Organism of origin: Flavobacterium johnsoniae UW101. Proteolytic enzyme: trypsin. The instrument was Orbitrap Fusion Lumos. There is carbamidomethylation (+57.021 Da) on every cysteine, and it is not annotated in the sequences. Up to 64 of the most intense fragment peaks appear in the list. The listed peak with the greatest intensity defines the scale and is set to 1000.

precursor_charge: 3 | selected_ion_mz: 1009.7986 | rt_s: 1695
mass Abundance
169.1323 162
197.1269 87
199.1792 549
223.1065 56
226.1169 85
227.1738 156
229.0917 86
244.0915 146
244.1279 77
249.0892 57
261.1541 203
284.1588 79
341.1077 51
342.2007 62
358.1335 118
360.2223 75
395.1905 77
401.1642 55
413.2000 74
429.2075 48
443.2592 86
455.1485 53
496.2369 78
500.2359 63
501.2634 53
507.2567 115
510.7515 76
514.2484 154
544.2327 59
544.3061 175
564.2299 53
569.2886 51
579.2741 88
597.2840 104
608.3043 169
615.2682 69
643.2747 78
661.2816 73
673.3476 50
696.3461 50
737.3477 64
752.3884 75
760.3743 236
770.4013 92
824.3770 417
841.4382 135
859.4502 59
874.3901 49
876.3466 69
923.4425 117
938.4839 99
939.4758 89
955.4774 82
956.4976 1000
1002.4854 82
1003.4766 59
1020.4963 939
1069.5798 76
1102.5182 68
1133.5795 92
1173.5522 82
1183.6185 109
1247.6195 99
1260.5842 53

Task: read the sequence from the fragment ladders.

Precursor m/z 1009.7986 at 3+ works out to 3026.374 Da neutral mass.

The y-ion series, read from the C-terminus, with a start of 19.018 (water plus a proton):
y2 261.1541: +242.1363 = a gap (could be E + L/I, or K + N, in either order)
y3 360.2223: +99.0682 = V
y4 507.2567: +147.0344 = M(+15.99)
y5 608.3043: +101.0476 = T
y6 737.3477: +129.0434 = E
y7 824.3770: +87.0293 = S
y8 923.4425: +99.0655 = V
y9 1020.4963: +97.0538 = P
y10 1133.5795: +113.0832 = L/I
y11 1247.6195: +114.0400 = N
Remainder from the last y ion to MH+: 1779.76 = unidentified residues

b series, read from the N-terminus, beginning at a proton (1.007):
b2 227.1738: +226.1665 = maybe L/I + L/I
b3 342.2007: +115.0269 = D
b5 514.2484: +172.0477 = a gap (could be D + G, in either order)
b7 770.4013: +256.1529 = a gap (could be K + Q, in either order)
b8 841.4382: +71.0369 = A
b9 955.4774: +114.0392 = N
b10 1102.5182: +147.0408 = M(+15.99)
b11 1173.5522: +71.0340 = A
b12 1260.5842: +87.0320 = S

Given the precursor mass, the b ion at 1260.5842 and the y ion at 1247.6195 break bonds that are 520.18 apart: unidentified residues

From these steps alone: [226.1665 Da]D[172.0477 Da][256.1529 Da]ANM[+15.9949]AS[520.18 Da]NLPVSETM[+15.9949]V[242.1363 Da]. Mass does not tell L from I, so L stands for either.

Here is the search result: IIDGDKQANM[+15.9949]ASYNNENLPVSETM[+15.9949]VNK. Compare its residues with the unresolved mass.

The gap of 226.1665 is II, calculated 226.168.
The gap of 172.0477 is GD, calculated 172.048.
The gap of 256.1529 is KQ, calculated 256.154.
The gap of 520.18 is YNNE, calculated 520.192.
The gap of 242.1363 is NK, calculated 242.138.
Total: 3026.396 Da calculated, 3026.374 Da from the precursor.

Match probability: 99%
Assigned peaks: 169.1323 [internal-PV-CO], 197.1269 [internal-PV], 199.1792 [a2], 227.1738 [b2], 229.0917 [internal-NN], 244.0915 [internal-NE], 244.1279 [y2-NH3], 249.0892 [internal-TM[+15.9949]], 261.1541 [y2], 284.1588 [internal-PVS], 342.2007 [b3], 358.1335 [internal-NNE], 360.2223 [y3], 401.1642 [internal-IDGD], 413.2000 [internal-PVSE], 429.2075 [internal-GDKQ], 443.2592 [y4-CH4SO], 496.2369 [b5-H2O], 507.2567 [y4], 510.7515 [y9 2+], 514.2484 [b5], 544.3061 [y5-CH4SO], 608.3043 [y5], 661.2816 [internal-PVSETM[+15.9949]], 673.3476 [y6-CH4SO], 737.3477 [y6], 752.3884 [b7-H2O], 760.3743 [y7-CH4SO], 770.4013 [b7], 824.3770 [y7], 841.4382 [b8], 859.4502 [y8-CH4SO], 923.4425 [y8], 955.4774 [b9], 956.4976 [y9-CH4SO], 1002.4854 [y9-H2O], 1003.4766 [y9-NH3], 1020.4963 [y9], 1069.5798 [y10-CH4SO], 1102.5182 [b10], 1133.5795 [y10], 1173.5522 [b11], 1183.6185 [y11-CH4SO], 1247.6195 [y11], 1260.5842 [b12]